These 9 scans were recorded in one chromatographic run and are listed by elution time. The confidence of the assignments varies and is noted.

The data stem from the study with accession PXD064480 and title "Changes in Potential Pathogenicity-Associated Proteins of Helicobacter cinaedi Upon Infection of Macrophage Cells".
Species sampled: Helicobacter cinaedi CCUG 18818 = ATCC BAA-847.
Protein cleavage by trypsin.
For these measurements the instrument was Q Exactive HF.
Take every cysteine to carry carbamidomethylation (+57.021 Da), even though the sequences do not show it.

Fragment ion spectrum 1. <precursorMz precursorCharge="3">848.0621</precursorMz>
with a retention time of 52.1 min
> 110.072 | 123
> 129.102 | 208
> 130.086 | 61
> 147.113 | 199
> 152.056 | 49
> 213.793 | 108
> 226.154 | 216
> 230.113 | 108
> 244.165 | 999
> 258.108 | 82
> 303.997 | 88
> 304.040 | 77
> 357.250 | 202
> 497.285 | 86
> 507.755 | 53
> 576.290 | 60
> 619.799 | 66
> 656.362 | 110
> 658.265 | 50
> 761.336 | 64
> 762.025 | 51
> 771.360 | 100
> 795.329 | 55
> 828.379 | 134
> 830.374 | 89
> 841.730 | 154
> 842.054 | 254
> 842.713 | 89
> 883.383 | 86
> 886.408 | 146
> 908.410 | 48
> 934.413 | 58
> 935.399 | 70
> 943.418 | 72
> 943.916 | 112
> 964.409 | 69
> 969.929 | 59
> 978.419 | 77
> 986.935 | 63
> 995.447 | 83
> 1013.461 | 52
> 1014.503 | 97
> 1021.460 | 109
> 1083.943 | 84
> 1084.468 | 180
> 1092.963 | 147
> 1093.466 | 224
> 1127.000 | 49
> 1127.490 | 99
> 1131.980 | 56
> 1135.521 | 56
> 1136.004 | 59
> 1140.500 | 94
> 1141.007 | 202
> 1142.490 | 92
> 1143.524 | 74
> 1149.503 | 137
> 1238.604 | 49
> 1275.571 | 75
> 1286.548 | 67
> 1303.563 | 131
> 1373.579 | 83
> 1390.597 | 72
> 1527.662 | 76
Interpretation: none found

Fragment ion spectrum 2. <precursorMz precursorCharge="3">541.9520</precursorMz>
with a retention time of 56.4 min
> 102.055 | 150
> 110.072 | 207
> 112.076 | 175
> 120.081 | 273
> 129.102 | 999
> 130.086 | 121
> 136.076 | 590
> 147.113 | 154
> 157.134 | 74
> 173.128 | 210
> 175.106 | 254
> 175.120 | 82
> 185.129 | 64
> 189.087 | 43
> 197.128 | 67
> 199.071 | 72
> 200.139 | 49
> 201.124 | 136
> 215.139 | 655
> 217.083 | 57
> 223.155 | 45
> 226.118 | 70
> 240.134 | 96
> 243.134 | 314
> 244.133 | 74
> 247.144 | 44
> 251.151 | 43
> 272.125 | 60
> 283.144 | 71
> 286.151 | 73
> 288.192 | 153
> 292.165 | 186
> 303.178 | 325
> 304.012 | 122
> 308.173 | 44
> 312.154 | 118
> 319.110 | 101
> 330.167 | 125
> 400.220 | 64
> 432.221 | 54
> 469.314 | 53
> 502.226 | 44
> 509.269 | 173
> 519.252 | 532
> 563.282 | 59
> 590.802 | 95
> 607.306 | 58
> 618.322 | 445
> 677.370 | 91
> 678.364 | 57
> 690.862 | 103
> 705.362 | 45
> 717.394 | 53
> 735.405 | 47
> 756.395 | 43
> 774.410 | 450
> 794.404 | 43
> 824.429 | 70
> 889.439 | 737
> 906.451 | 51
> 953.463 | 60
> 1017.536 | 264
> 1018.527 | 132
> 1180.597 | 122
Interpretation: LESLYKDGVVSEQR at M+1
Reliability: 0.90
Elemental formula: C70H115N19O25
Fragment annotation: 102.055 = immonium E; 136.076 = immonium Y; 173.128 = internal SL-CO; 175.120 = y1; 189.087 = internal ES-CO; 199.071 = internal ES-H2O; 201.124 = internal SL; 215.139 = a2; 217.083 = internal ES; 243.134 = b2; 272.125 = internal DGV; 286.151 = y2-NH3; 292.165 = internal YK; 303.178 = y2; 312.154 = b3-H2O; 330.167 = b3; 400.220 = internal KDGV; 432.221 = y3; 502.226 = y4-NH3; 509.269 = y9++; 519.252 = y4; 590.802 = y10++; 618.322 = y5; 690.862 = y12++; 717.394 = y6; 756.395 = y7-H2O; 774.410 = y7; 889.439 = y8; 906.451 = b8; 1017.536 = y9; 1180.597 = y10

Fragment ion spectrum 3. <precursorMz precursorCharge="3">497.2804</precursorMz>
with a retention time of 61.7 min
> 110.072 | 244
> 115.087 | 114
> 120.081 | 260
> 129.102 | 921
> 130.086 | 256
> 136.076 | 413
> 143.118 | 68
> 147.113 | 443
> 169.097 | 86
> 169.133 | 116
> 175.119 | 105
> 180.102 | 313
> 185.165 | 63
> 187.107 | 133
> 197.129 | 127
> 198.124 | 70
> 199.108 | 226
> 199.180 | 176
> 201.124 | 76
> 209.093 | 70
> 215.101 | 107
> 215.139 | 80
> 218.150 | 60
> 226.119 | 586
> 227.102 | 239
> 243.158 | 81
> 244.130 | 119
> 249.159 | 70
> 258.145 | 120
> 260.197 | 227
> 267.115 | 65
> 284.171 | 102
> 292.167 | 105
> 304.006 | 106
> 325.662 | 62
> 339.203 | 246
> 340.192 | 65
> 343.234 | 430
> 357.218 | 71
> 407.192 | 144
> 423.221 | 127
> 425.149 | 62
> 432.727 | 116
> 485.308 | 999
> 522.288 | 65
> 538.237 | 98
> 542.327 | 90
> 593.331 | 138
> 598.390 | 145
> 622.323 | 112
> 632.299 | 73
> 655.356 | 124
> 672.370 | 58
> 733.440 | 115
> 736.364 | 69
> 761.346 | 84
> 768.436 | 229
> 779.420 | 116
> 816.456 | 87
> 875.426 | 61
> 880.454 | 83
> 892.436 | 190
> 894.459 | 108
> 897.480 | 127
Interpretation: not identified

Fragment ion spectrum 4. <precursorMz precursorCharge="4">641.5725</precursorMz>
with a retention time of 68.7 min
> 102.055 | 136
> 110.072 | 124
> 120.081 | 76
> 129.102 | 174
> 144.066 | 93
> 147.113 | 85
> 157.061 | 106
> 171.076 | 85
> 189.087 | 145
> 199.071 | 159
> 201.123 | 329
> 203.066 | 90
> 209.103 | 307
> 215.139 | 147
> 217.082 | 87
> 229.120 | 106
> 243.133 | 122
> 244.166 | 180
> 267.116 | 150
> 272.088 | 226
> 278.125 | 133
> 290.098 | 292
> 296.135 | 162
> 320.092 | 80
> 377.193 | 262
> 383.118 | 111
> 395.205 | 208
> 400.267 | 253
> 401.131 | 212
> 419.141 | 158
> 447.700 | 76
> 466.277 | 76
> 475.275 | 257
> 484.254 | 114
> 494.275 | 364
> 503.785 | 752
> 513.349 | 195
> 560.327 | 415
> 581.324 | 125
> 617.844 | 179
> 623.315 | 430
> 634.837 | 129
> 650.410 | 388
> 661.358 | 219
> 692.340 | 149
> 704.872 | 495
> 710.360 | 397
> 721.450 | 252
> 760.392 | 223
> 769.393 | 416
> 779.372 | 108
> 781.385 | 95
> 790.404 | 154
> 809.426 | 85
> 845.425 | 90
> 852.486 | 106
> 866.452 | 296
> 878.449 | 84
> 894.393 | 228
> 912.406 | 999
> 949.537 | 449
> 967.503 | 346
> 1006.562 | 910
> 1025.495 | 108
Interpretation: not identified

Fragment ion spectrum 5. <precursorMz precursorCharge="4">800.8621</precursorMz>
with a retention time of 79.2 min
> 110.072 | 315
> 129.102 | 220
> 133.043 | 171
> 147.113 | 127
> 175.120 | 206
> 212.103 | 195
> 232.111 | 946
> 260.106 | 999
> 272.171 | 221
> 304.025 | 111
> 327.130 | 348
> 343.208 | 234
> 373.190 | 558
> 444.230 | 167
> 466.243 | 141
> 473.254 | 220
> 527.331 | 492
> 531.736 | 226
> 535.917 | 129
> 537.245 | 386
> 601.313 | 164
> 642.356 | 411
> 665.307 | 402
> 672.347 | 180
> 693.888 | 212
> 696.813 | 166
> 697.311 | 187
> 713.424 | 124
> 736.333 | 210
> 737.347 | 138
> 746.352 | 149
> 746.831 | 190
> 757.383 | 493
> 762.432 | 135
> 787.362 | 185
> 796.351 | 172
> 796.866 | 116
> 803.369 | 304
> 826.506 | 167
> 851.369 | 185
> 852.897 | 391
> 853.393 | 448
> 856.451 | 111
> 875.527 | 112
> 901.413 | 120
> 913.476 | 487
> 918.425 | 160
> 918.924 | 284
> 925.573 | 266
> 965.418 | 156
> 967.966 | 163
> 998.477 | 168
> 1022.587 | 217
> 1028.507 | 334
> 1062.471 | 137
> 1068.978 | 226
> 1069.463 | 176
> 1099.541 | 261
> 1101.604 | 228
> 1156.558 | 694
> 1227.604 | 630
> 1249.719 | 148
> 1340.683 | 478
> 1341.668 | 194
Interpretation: no peptide assigned

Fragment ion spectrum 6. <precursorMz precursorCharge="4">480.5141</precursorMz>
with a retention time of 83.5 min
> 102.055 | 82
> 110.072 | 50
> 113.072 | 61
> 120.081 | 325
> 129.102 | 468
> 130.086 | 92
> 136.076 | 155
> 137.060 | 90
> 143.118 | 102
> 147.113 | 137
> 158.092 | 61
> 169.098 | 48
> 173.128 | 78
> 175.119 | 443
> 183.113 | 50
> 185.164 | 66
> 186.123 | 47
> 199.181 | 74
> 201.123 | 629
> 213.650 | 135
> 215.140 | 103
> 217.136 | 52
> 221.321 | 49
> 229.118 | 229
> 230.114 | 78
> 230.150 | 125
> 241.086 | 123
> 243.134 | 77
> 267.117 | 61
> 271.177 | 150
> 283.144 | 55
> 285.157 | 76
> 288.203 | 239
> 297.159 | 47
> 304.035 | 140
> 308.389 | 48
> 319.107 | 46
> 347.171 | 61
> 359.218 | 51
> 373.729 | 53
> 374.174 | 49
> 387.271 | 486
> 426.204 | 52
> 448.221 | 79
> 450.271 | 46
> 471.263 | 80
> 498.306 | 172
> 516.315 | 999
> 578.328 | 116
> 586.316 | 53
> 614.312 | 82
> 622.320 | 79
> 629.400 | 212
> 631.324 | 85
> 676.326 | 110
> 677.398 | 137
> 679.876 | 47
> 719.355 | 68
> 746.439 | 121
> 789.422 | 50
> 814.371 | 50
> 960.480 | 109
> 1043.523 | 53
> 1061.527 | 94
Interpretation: unknown

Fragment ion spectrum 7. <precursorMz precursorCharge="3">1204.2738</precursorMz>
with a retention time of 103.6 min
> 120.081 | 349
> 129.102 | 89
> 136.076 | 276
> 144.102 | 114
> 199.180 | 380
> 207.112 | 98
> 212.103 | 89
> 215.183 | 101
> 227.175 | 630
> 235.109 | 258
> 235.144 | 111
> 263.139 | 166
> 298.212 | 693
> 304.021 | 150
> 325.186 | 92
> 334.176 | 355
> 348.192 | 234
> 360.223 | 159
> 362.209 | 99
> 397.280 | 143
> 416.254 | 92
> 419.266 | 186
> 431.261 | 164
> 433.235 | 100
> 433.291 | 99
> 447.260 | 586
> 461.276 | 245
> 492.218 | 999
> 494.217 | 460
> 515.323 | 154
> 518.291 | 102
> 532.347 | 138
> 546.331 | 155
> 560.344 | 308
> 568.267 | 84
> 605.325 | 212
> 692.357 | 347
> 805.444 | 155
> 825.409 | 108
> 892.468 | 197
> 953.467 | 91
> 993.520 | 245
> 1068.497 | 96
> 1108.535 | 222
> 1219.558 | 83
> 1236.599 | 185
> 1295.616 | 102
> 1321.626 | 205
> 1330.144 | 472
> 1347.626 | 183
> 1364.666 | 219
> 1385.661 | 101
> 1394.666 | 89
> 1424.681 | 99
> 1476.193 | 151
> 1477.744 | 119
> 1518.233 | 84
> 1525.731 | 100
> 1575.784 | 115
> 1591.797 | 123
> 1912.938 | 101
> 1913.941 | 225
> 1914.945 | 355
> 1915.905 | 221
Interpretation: no peptide assigned

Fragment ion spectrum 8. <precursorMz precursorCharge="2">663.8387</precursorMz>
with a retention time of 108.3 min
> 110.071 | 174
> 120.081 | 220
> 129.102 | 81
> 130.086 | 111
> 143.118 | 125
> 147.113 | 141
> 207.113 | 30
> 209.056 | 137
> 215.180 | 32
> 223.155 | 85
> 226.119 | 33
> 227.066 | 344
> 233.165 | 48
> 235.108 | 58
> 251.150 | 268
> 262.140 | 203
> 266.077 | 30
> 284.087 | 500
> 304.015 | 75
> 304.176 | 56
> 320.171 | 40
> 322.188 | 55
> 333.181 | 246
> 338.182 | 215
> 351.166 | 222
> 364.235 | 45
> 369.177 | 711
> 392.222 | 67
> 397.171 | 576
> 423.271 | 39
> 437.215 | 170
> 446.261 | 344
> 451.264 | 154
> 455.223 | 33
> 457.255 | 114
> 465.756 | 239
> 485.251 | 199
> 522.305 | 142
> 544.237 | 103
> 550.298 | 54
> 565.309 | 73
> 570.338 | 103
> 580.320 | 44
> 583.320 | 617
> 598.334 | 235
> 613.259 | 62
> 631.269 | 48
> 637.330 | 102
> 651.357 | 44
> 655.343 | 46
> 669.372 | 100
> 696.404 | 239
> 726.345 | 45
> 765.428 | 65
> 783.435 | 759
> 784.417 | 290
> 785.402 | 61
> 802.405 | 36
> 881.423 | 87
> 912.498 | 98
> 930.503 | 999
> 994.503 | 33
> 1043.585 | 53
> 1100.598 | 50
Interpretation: no peptide assigned

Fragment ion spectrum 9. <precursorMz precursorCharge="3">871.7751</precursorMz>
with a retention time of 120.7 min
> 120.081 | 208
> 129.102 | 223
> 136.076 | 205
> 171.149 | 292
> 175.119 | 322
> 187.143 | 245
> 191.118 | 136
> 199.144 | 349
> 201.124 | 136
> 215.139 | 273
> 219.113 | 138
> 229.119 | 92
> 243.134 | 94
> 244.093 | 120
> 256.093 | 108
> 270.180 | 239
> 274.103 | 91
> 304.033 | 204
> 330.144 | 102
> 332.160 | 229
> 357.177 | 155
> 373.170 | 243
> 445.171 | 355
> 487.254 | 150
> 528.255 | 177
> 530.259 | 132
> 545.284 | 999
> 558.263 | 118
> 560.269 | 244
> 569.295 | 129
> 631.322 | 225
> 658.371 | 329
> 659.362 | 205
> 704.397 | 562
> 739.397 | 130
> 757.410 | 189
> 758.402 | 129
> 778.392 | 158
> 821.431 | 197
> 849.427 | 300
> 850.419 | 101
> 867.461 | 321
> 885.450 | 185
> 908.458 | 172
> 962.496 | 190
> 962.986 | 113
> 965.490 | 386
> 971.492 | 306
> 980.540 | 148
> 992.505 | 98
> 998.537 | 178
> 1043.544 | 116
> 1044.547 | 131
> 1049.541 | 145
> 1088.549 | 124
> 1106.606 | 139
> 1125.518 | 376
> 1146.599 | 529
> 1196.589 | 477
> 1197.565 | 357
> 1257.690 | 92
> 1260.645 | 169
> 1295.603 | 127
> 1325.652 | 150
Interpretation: no peptide assigned